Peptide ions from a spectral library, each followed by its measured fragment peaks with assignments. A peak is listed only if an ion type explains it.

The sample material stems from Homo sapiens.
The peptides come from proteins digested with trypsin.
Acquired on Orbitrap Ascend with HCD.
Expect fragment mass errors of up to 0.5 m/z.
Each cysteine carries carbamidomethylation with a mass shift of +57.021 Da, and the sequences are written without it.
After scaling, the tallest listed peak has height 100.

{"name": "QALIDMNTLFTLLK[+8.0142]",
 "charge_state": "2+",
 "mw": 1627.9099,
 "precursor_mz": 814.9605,
 "moz": [1429.77, 1316.83, 1203.71, 1088.80, 957.76, 843.52, 805.99, 742.66, 629.40, 482.39, 381.18, 313.12, 295.09, 268.12, 200.06, 172.09, 155.03],
 "ab": [39.1, 30.4, 100.0, 44.1, 54.4, 30.8, 66.0, 38.0, 48.4, 54.9, 43.1, 80.8, 35.0, 33.4, 77.4, 31.2, 34.0],
 "annotation": ["y12", "y11", "y10", "y9", "y8", "y7", "prec-18(2+)", "y6", "y5", "y4", "y3", "b3", "b3-18", "y2", "b2", "a2", "y1"]}
Chance of being right: 99%